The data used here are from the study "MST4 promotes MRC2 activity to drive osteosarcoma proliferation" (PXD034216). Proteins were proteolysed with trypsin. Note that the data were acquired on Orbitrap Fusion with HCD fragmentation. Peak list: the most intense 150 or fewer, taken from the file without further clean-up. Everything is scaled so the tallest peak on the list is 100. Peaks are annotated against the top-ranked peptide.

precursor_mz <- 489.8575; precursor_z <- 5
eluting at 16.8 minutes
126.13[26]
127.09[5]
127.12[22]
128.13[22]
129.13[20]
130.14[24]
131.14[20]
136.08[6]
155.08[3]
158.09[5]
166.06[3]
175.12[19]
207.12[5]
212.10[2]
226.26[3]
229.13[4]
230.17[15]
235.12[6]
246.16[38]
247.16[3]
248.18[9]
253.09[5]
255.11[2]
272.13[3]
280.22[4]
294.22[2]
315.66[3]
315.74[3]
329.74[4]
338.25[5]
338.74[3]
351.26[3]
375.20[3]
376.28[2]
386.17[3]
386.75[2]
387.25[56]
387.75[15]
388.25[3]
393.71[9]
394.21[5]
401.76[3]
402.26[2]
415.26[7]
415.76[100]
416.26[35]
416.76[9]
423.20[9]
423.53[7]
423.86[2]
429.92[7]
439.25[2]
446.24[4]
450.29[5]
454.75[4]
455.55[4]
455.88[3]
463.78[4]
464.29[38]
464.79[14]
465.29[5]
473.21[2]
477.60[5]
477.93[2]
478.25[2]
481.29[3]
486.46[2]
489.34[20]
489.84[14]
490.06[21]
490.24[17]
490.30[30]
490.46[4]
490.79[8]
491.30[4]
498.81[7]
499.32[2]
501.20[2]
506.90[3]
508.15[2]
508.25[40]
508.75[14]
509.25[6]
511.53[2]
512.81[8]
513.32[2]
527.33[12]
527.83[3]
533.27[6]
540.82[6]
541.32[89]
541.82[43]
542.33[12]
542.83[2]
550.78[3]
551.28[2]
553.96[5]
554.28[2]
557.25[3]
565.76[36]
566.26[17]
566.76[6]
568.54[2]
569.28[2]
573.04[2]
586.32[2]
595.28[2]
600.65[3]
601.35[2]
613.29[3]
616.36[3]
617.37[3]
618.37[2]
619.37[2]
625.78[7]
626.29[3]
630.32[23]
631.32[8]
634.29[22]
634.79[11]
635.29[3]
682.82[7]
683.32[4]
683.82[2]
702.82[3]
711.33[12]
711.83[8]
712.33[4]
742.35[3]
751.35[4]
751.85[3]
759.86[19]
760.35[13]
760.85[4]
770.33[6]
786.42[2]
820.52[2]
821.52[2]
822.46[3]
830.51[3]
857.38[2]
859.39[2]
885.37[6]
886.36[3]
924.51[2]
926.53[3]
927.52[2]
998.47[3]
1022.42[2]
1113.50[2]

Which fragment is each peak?
126.13 = reporter ion; 127.09 = internal-GP-CO; 127.12 = reporter ion; 128.13 = reporter ion; 129.13 = reporter ion; 130.14 = reporter ion; 131.14 = reporter ion; 155.08 = internal-GP; 158.09 = y1-NH3; 175.12 = y1; 207.12 = internal-PH-CO; 229.13 = y2-NH3; 230.17 = whole tag; 235.12 = internal-PH; 246.16 = y2; 247.16 = y2 isotope; 253.09 = internal-HD; 272.13 = internal-DR; 294.22 = b1++; 315.66 = y6++; 329.74 = b2++; 375.20 = y3; 386.17 = internal-GGDR; 387.25 = b3++; 387.75 = b3++ isotope; 388.25 = b3++ 2nd isotope; 393.71 = y7++; 394.21 = y7++ isotope; 415.76 = b4++; 416.26 = b4++ isotope; 416.76 = b4++ 2nd isotope; 423.20 = y12+++; 423.53 = y12+++ isotope; 423.86 = y12+++ 2nd isotope; 439.25 = b9+++; 446.24 = y4; 455.55 = y13+++; 455.88 = y13+++ isotope; 464.29 = b5++; 464.79 = b5++ isotope; 465.29 = b5++ 2nd isotope; 477.60 = b10+++; 477.93 = b10+++ isotope; 506.90 = y15+++; 508.25 = y10++; 508.75 = y10++ isotope; 509.25 = y10++ 2nd isotope; 512.81 = b6++; 513.32 = b6++ isotope; 533.27 = y5; 541.32 = b7++; 541.82 = b7++ isotope; 542.33 = b7++ 2nd isotope; 542.83 = b7++ 3rd isotope; 553.96 = b13+++; 557.25 = y11-NH3++; 565.76 = y11++; 566.26 = y11++ isotope; 566.76 = y11++ 2nd isotope; 613.29 = y6-NH3; 625.78 = y12-NH3++; 626.29 = y12-NH3++ isotope; 630.32 = y6; 631.32 = y6 isotope; 634.29 = y12++; 634.79 = y12++ isotope; 635.29 = y12++ 2nd isotope; 682.82 = y13++; 683.32 = y13++ isotope; 683.82 = y13++ 2nd isotope; 702.82 = y14-NH3++; 711.33 = y14++; 711.83 = y14++ isotope; 712.33 = y14++ 2nd isotope; 759.86 = y15++; 760.35 = y15++ isotope; 760.85 = y15++ 2nd isotope; 786.42 = y7; 830.51 = b4; 998.47 = y10-NH3; 1113.50 = y11-NH3

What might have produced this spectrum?
(tmt)-K(tmt)ADGPPGPHDGGDRPSAEAR [99%]

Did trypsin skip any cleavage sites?
The peptide has 1, after K1.

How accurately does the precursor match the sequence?
The m/z should be 489.8585 in theory, so the error is -2.1 ppm.

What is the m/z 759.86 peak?
Ion y15++ is the peak at m/z 759.86: the last 15 residues (PGPHDGGDRPSAEAR), charge 2+.

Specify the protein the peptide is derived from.
TBC1 domain family member 10B (TBC1D10B, Q4KMP7), residues 784 to 803.